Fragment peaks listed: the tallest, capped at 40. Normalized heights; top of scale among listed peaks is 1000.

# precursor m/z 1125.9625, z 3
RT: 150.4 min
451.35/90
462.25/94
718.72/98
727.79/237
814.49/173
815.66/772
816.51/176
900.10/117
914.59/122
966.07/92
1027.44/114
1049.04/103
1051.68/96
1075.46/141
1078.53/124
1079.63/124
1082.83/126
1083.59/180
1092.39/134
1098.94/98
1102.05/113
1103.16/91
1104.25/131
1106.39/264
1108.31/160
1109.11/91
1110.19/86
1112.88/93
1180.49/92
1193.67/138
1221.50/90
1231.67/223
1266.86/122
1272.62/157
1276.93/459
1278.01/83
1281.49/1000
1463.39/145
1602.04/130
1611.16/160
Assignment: (tmtpro)-GTLQQFVDNFFQSVLAPGHAVPPAVK(tmtpro)
Confidence: 90%
Modified residues: a TMTpro tag on the N-terminus and a TMTpro tag on K26; Precursor mass error: +0.6 ppm; Share of listed intensity explained: 57%; Bonds covered: 8 of 25; Protein match: Plexin-B2 (PLXNB2, O15031); Species: Homo sapiens; Neutral mass: 3374.866 Da; Residues whose order the peaks leave open: G1-V7, N9-F11, Q12-A16, P17-A20, P23-V25
Ions assigned: 451.35 (y_1 +K(tmtpro)), 718.72 (y_4 +PAV), 815.66 (y_5 +P), 914.59 (y_6 +V), 1276.93 (y_10), 1092.39 (y_18 2+), 1078.53 (b_7), 1193.67 (b_8 +D), 1602.04 (b_11 +NFF), 1231.67 (b_20 2+), 1281.49 (b_21 2+ +V), 1463.39 (b_25 2+), 814.49 (b_5-H2O), 900.10 (b_13-H2O 2+), 816.51 (y_5 13C), 1278.01 (y_10 13C)

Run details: Sample source (organism): Homo sapiens. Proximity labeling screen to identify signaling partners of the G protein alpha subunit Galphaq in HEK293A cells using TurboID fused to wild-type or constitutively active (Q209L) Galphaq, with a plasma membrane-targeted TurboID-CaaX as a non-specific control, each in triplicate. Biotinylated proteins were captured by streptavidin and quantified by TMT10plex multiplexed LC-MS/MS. Recorded for this sample: strain: HEK293A; material: cells; extract: streptavidin pulldown of biotinylated proteins; multiplexed conditions: Galphaq(Q209L)-TurboID, Galphaq(wild type)-TurboID, TurboID-CaaX control. The proteins underwent trypsin digestion. Acquisition: CID on Orbitrap Fusion. Fragment tolerance: 0.5 m/z.